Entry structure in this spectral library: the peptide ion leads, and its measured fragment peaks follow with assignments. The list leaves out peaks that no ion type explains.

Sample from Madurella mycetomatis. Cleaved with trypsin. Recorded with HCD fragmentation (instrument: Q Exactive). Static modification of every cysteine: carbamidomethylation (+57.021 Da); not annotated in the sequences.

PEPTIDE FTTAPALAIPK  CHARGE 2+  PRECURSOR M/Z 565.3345
m=147.112 i=0.096 y1 | m=221.128 i=0.341 a2
m=226.155 i=0.147 y2-H2O | m=231.113 i=0.322 b2-H2O
m=240.134 i=0.077 internal APA | m=244.165 i=0.559 y2
m=249.123 i=0.100 b2 | m=256.166 i=0.051 internal ALA
m=282.181 i=0.514 internal PAL | m=332.160 i=0.178 b3-H2O
m=339.240 i=0.060 y3-H2O | m=353.218 i=1.000 internal APAL
m=355.234 i=0.161 y7^2 | m=357.250 i=0.098 y3
m=466.303 i=0.239 internal PALAI | m=541.370 i=0.044 y5
m=612.409 i=0.053 y6 | m=709.463 i=0.200 y7
m=780.499 i=0.048 y8 | m=881.548 i=0.054 y9
Certainty: confident

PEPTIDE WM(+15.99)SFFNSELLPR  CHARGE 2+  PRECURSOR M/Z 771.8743
m=159.091 i=0.679 W immonium | m=175.119 i=0.195 y1
m=202.082 i=0.113 internal NS | m=217.082 i=0.121 internal SE
m=255.145 i=0.225 y2-NH3 | m=270.123 i=0.149 b2-CH4SO
m=272.172 i=0.498 y2 | m=334.121 i=0.194 b2
m=385.256 i=0.143 y3 | m=498.337 i=0.302 y4
m=714.417 i=0.301 y6 | m=811.422 i=0.198 y7-NH3
m=828.454 i=0.399 y7 | m=975.525 i=0.793 y8
m=1122.595 i=0.274 y9 | m=1209.624 i=1.000 y10
Certainty: confident

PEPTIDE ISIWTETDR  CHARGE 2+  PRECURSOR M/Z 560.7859
m=158.093 i=0.091 y1-NH3 | m=159.092 i=0.370 W immonium
m=173.129 i=0.350 a2 | m=175.119 i=0.592 y1
m=183.113 i=0.214 b2-H2O | m=201.123 i=0.587 b2
m=203.103 i=0.078 internal TE-CO | m=213.087 i=0.081 internal TE-H2O
m=217.082 i=0.069 internal TD | m=231.098 i=0.124 internal TE
m=272.176 i=0.050 internal IW-CO | m=273.118 i=0.079 y2-NH3
m=290.146 i=0.062 y2 | m=296.198 i=0.073 b3-H2O
m=300.171 i=0.056 internal IW | m=374.168 i=0.097 y3-NH3
m=391.194 i=0.170 y3 | m=395.674 i=0.054 y6-NH3^2
m=502.221 i=0.047 y4-H2O | m=520.235 i=0.170 y4
m=603.276 i=0.052 y5-H2O | m=604.256 i=0.069 y5-NH3
m=621.283 i=0.672 y5 | m=789.351 i=0.080 y6-H2O
m=807.363 i=1.000 y6 | m=920.445 i=0.251 y7
m=989.468 i=0.076 y8-H2O | m=1007.475 i=0.376 y8
Certainty: confident